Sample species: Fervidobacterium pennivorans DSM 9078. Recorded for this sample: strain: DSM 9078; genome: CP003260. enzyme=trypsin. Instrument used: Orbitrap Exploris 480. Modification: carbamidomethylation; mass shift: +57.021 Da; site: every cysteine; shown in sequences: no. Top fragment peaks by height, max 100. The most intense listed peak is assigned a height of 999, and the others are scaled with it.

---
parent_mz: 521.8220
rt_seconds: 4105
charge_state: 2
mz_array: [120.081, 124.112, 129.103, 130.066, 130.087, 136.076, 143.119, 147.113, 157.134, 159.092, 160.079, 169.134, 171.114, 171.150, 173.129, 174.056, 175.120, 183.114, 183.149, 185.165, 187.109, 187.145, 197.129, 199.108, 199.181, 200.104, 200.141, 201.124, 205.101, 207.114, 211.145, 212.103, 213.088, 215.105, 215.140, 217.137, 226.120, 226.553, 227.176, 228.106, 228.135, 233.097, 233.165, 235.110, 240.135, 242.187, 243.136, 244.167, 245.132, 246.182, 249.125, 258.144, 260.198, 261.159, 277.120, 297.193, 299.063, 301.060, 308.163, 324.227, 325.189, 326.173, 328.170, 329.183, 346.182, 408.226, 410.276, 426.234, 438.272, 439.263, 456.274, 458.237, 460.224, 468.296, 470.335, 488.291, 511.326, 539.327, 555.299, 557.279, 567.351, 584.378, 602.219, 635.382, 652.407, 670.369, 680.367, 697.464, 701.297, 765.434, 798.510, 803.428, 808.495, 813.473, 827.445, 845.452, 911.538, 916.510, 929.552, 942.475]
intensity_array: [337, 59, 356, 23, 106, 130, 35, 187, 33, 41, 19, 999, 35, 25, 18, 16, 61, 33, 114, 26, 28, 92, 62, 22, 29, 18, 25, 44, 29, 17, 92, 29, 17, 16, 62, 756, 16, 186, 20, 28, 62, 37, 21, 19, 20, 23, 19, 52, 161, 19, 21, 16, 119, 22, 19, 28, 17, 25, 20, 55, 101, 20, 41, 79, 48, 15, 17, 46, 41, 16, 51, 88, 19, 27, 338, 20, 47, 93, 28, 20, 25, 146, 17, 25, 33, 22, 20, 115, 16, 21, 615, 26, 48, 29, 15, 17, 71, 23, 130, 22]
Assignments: 147.113 is y1 +K, 260.198 is y2 +I, 470.335 is y4 +PI, 584.378 is y5 +N, 697.464 is y6 +L, 798.510 is y7 +T, 929.552 is y8 +M, 245.132 is b2 +LM, 346.182 is b3 +T, 129.103 is y1-18, 130.087 is y1-17, 242.187 is y2-18, 567.351 is y5-17, 911.538 is y8-18, 456.274 is y8-18^2, 328.170 is b3-18, 555.299 is b5-18, 765.434 is b7-18, 217.137 is a2, 324.227 is internal-PII, 325.189 is internal-LNP, 329.183 is internal-TLN, 426.234 is internal-TLNP, 438.272 is internal-LNPI, 460.224 is internal-MTLN
Interpretation: LMTLNPIIK
How sure: confident, 99%
Calculated monoisotopic mass: 1041.6256 Da; Explained intensity: 48%; Residues whose order the peaks leave open: P6-I7